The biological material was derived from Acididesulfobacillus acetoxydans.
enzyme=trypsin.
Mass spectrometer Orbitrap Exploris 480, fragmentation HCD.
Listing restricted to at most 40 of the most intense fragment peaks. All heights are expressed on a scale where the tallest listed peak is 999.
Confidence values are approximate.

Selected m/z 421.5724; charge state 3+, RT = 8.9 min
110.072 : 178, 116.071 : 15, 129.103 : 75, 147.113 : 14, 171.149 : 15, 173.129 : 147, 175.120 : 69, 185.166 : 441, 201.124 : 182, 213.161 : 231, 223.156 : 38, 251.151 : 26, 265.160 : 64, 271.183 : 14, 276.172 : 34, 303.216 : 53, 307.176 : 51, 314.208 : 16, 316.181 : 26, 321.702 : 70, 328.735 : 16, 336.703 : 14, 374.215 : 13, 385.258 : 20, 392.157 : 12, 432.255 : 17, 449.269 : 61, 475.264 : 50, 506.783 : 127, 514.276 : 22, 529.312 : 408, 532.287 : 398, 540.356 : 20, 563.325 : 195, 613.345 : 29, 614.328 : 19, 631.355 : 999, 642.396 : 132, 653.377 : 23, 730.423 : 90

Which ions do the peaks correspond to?
563.325 [y9++], 110.072 [immonium H], 506.783 [y8++], 175.120 [y1+], 449.269 [y7++], 223.156 [a2+], 251.151 [b2+], 653.377 [y5-NH3+], 385.258 [y3+], 271.183 [y4++]

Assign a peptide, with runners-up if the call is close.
{"HLDQVERPLR": "99%"}
Further peaks fit a co-eluting peptide: SLLPEKR, 2+, precursor 421.76. Ions: 201.124 [b2+], 303.216 [y2+], 314.208 [b3+], 432.255 [y3+], 529.312 [y4+], 642.396 [y5+]